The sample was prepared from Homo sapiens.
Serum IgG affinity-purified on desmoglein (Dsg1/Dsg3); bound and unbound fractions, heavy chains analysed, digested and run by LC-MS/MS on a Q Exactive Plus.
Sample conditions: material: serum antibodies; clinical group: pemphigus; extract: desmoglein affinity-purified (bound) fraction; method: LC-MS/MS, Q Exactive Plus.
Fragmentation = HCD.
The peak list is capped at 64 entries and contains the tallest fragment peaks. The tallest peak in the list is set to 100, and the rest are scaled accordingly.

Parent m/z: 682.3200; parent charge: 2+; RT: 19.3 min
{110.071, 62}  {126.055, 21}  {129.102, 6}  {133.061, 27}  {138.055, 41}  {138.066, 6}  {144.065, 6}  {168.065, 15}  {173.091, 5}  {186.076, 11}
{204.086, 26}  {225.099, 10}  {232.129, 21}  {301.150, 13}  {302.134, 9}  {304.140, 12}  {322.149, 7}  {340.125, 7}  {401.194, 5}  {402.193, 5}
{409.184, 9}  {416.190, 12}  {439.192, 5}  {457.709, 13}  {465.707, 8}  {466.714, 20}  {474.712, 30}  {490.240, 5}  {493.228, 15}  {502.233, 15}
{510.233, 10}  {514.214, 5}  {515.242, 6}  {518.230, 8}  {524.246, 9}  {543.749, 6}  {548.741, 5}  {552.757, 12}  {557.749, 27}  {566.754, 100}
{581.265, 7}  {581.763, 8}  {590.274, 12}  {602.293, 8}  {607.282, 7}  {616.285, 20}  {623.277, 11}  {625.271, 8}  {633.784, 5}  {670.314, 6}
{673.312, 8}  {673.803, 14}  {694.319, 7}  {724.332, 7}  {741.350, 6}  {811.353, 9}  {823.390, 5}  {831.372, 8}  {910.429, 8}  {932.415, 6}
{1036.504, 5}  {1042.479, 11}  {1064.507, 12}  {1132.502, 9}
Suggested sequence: PSHSVDAHTAEVN - 90%
PTMs: none
Theoretical neutral mass: 1362.6164 Da
Precursor mass error: +6.6 ppm
Intensity explained: 64%
Backbone bonds with an ion: 11 of 12
Source protein: Histone-binding protein RBBP4 (RBBP4, Q09028)
Residues: 265-277
Species: Homo sapiens
Neutral mass: 1362.625 Da
Residues whose order the peaks leave open: V5-D6
Fragment ions:
566.75: b11++
110.07: imm H
133.06: y1+
557.75: b11-H2O++
232.13: y2+
466.71: b9++
616.29: b12++
502.23: b10++
493.23: b10-H2O++
673.80: prec-NH3++
457.71: b9-H2O++
590.27: y11++
416.19: b8++
304.14: b3-H2O+
1042.48: y10+
623.28: b6+
225.10: internal SH
1132.50: b11+
302.13: internal SVD
409.18: b4+
625.27: y12-NH3++
581.76: y11-NH3++
831.37: b8+
673.31: prec-H2O++
322.15: b3+
694.32: b7+
607.28: b12-H2O++
581.27: y11-H2O++
724.33: y7-NH3+
932.42: b9+
741.35: y7+
515.24: y5-H2O+
670.31: y6+
490.24: b5-H2O+
633.78: y12++
439.19: internal HSVD
173.09: internal TA